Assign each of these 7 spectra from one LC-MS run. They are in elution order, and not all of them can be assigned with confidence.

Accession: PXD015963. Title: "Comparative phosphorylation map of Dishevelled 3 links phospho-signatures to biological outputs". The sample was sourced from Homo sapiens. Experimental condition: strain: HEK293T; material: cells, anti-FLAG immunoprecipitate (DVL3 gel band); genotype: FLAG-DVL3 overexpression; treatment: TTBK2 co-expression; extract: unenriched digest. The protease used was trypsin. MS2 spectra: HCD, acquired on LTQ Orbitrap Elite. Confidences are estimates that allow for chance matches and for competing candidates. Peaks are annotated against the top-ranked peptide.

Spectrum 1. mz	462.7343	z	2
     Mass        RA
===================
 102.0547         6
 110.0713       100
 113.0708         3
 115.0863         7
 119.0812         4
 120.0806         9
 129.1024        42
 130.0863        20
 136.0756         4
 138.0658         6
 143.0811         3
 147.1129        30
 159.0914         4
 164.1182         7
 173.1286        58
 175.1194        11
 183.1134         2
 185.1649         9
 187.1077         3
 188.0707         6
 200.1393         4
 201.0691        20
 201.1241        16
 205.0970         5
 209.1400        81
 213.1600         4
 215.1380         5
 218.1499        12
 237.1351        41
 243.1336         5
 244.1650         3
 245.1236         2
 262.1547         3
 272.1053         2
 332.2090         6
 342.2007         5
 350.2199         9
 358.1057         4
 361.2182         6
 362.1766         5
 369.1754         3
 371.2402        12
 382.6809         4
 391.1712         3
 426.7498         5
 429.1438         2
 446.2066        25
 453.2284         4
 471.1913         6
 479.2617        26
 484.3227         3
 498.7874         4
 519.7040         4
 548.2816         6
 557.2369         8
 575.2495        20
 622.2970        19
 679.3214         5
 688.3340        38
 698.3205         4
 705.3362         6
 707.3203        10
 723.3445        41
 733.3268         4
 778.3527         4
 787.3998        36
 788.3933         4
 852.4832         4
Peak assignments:
102.0547,E immonium
110.0713,H immonium
129.1024,y1-H2O
130.0863,y1-NH3
147.1129,y1
185.1649,internal-VI-CO
200.1393,y2-H2O
201.1241,y2-NH3
209.1400,a2
213.1600,internal-VI
215.1380,internal-IE-CO
218.1499,y2
237.1351,b2
243.1336,internal-IE
332.2090,b3-H2O
342.2007,internal-VIE
350.2199,b3
358.1057,internal-EC[+125.0477]
429.1438,internal-EC[+125.0477]A
446.2066,y3
471.1913,internal-IEC[+125.0477]
479.2617,b4
557.2369,y4-H2O
575.2495,y4
679.3214,a5
688.3340,y5
707.3203,b5
778.3527,b6
787.3998,y6
Best hit: HVIEC[+125.0477]AK (0.90)
Protein's organism: Homo sapiens

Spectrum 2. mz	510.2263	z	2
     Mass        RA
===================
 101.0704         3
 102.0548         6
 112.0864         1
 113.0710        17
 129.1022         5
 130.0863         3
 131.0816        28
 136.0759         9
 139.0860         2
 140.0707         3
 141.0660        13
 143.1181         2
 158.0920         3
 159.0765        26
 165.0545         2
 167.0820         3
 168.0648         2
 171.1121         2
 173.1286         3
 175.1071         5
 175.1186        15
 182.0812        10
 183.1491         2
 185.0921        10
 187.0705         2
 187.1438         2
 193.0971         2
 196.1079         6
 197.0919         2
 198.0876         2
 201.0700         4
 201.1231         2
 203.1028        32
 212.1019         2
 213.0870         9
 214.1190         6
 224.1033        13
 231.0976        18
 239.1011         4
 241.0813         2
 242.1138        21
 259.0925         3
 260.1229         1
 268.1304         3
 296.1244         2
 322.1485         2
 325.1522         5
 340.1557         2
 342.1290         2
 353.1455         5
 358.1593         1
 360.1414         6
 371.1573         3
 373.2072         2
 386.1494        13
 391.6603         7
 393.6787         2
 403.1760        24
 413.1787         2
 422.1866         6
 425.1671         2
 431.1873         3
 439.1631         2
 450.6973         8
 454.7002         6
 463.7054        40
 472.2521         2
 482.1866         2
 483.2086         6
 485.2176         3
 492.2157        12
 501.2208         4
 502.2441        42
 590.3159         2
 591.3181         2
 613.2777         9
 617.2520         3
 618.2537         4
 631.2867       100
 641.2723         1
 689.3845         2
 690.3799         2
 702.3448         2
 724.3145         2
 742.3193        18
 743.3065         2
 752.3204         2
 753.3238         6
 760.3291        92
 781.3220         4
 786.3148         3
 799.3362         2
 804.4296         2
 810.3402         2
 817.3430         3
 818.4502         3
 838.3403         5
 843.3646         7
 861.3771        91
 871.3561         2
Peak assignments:
102.0548,E immonium
112.0864,R-NH3 immonium
131.0816,a2
141.0660,b2-H2O
158.0920,y1-NH3
159.0765,b2
175.1071,internal-TT-CO
175.1186,y1
185.0921,internal-TT-H2O
203.1028,internal-TT
213.0870,internal-TE-H2O
231.0976,internal-TE
241.0813,internal-EE-H2O
242.1138,b3-H2O
259.0925,internal-EE
260.1229,b3
342.1290,internal-TEE-H2O
358.1593,internal-EEV
360.1414,internal-TEE
371.1573,b4-H2O
386.1494,y2-NH3
403.1760,y2
422.1866,y6-H2O²⁺
431.1873,y6²⁺
485.2176,y3-NH3
501.2208,prec-H2O²⁺
502.2441,y3
613.2777,y4-H2O
631.2867,y4
742.3193,y5-H2O
743.3065,y5-NH3
760.3291,y5
843.3646,y6-H2O
861.3771,y6
Best hit: GTTEEVC[+125.0477]R (0.90)

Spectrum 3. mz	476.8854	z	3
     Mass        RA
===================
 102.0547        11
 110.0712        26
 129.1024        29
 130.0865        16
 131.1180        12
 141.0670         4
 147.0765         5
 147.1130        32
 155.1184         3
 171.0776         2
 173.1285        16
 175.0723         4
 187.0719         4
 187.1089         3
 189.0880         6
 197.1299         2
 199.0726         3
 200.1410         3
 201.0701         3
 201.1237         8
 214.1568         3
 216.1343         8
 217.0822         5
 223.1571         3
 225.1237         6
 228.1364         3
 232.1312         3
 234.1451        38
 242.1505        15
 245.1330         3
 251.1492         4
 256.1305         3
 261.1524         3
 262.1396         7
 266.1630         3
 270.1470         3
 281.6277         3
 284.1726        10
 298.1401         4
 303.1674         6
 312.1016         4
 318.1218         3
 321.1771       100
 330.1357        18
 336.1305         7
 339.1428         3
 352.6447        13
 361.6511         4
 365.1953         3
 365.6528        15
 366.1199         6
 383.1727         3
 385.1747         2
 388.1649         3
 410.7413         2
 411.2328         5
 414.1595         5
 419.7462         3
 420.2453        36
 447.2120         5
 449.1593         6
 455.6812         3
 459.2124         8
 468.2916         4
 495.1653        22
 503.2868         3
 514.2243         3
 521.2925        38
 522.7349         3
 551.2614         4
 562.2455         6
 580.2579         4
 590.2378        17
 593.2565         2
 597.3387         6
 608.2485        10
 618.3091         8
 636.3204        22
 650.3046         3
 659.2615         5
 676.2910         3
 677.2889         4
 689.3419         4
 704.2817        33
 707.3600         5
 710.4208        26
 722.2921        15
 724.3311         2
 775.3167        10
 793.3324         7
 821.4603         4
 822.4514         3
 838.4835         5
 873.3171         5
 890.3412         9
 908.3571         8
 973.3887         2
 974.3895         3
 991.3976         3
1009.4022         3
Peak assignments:
102.0547,a1
110.0712,H immonium
129.1024,y1-H2O
130.0865,y1-NH3
147.0765,internal-SS-CO
147.1130,y1
173.1285,internal-TV-CO
175.0723,internal-SS
187.0719,internal-AD
187.1089,internal-VS
189.0880,internal-DT-CO
199.0726,internal-DT-H2O
200.1410,internal-LN-CO
201.1237,internal-TV
216.1343,y2-H2O
217.0822,internal-DT
223.1571,internal-HL-CO
228.1364,internal-LN
234.1451,y2
251.1492,internal-HL
261.1524,y5²⁺
303.1674,y3-H2O
321.1771,y3
352.6447,b5-H2O²⁺
361.6511,b5²⁺
365.1953,internal-HLN
388.1649,b6-H2O²⁺
420.2453,y4
495.1653,b3
503.2868,y5-H2O
521.2925,y5
580.2579,a4
590.2378,b4-H2O
608.2485,b4
618.3091,y6-H2O
636.3204,y6
650.3046,y11²⁺
689.3419,y7-H2O
704.2817,b5-H2O
707.3600,y7
722.2921,b5
775.3167,b6-H2O
793.3324,b6
890.3412,b7-H2O
908.3571,b7
991.3976,b8-H2O
1009.4022,b8
Best hit: EC[+125.0477]HLNADTVSSK (0.90)
Protein's organism: Homo sapiens

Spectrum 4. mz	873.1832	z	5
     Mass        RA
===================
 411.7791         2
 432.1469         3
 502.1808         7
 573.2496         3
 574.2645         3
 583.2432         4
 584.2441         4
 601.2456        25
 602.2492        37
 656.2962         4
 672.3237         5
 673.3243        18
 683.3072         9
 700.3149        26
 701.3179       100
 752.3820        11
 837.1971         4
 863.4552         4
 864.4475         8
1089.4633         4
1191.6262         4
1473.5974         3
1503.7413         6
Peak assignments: nothing assigned
Best hit: none found

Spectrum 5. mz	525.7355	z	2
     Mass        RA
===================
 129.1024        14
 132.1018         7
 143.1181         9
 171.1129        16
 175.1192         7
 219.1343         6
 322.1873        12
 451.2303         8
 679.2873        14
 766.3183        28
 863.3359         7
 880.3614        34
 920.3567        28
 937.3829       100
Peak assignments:
143.1181,a2
171.1129,b2
175.1192,y1
322.1873,y2
451.2303,y3
679.2873,y4
766.3183,y5
863.3359,y6-NH3
880.3614,y6
920.3567,y7-NH3
937.3829,y7
Best hit: LGNSC[+125.0477]EFR (0.90)
Protein's organism: Homo sapiens

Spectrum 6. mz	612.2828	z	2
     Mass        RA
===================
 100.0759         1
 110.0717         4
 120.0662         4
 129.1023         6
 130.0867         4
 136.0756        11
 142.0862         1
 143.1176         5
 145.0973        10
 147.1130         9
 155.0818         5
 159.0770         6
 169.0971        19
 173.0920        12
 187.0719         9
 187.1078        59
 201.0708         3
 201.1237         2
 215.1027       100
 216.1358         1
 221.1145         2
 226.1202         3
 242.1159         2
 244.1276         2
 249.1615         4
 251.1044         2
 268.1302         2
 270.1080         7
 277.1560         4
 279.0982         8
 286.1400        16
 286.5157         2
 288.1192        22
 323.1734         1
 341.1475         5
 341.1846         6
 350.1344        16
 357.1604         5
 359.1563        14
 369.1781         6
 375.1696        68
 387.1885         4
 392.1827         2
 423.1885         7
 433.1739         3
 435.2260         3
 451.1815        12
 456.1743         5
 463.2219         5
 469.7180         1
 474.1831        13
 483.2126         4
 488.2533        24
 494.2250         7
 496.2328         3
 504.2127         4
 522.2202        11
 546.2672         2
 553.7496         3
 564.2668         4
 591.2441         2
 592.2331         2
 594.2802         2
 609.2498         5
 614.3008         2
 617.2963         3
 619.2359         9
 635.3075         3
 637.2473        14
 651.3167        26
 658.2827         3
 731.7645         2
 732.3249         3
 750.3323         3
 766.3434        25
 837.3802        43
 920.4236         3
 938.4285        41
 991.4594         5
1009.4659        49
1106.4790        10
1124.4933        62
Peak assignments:
129.1023,y1-H2O
130.0867,y1-NH3
136.0756,Y immonium
145.0973,internal-AT-CO
147.1130,y1
155.0818,internal-AT-H2O
159.0770,internal-DA-CO
173.0920,internal-AT
187.0719,internal-DA
187.1078,a2
215.1027,b2
226.1202,internal-ATA-H2O
244.1276,internal-ATA
249.1615,internal-YI-CO
251.1044,internal-DY-CO
268.1302,b3-H2O
270.1080,internal-DAT-H2O
277.1560,internal-YI
279.0982,internal-DY
286.1400,b3
288.1192,internal-DAT
350.1344,internal-ADY
357.1604,y2-H2O
359.1563,internal-DATA
369.1781,b4-H2O
375.1696,y2
387.1885,b4
392.1827,internal-DYI
451.1815,internal-TADY
463.2219,internal-ADYI
469.7180,y7²⁺
488.2533,y3
496.2328,y8-H2O²⁺
553.7496,y9-H2O²⁺
651.3167,y4
766.3434,y5
837.3802,y6
920.4236,y7-H2O
938.4285,y7
991.4594,y8-H2O
1009.4659,y8
1106.4790,y9-H2O
1124.4933,y9
Best hit: VDATADYIC[+125.0477]K (0.90)
Protein's organism: Homo sapiens

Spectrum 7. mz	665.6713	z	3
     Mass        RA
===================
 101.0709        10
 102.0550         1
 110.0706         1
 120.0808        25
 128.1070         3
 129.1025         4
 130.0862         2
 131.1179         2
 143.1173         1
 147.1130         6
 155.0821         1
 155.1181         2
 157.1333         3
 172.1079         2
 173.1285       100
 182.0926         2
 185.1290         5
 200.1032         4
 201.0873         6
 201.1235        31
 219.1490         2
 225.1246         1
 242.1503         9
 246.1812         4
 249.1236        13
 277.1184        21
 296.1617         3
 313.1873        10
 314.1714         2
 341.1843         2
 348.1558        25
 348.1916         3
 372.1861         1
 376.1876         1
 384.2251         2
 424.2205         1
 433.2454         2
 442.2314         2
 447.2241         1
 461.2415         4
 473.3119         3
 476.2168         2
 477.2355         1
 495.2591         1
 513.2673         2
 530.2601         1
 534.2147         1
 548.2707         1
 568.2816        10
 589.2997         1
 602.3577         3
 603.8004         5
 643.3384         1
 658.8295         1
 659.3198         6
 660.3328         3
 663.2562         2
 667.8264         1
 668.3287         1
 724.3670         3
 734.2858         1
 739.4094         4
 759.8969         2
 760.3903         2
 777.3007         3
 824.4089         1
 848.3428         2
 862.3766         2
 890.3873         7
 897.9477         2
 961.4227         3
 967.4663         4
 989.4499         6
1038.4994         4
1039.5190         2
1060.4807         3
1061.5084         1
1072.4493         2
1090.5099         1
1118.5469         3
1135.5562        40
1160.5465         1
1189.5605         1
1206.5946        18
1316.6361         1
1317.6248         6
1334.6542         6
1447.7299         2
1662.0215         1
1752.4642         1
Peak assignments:
101.0709,Q immonium
102.0550,E immonium
110.0706,H immonium
120.0808,F immonium
129.1025,y1-H2O
130.0862,y1-NH3
147.1130,y1
157.1333,internal-AL-CO
172.1079,internal-QA-CO
173.1285,a2
185.1290,internal-AL
200.1032,internal-QA
201.0873,internal-EA
201.1235,b2
242.1503,internal-LQ
246.1812,y2
249.1236,internal-FE-CO
277.1184,internal-FE
296.1617,internal-EAL-H2O
313.1873,internal-ALQ
314.1714,internal-EAL
348.1558,internal-FEA
348.1916,b3
376.1876,internal-VFE
384.2251,internal-ALQA
442.2314,internal-EALQ
447.2241,internal-VFEA
461.2415,internal-FEAL
473.3119,y4
477.2355,b4
530.2601,b5-H2O
534.2147,internal-PAC[+125.0477]H
548.2707,b5
568.2816,y9²⁺
602.3577,y5
603.8004,y10²⁺
643.3384,b6-H2O
658.8295,y11-H2O²⁺
659.3198,y11-NH3²⁺
663.2562,internal-PAC[+125.0477]HE
667.8264,y11²⁺
668.3287,y11²⁺ isotope
724.3670,y12²⁺
739.4094,y6
759.8969,y13²⁺
777.3007,internal-PAC[+125.0477]HEN
824.4089,y14²⁺
897.9477,y15²⁺
967.4663,y7
1038.4994,y8
1135.5562,y9
1189.5605,y10-NH3
1206.5946,y10
1316.6361,y11-H2O
1317.6248,y11-NH3
1334.6542,y11
1447.7299,y12
Best hit: TVFEALQAPAC[+125.0477]HENLVK (0.90)
Protein's organism: Homo sapiens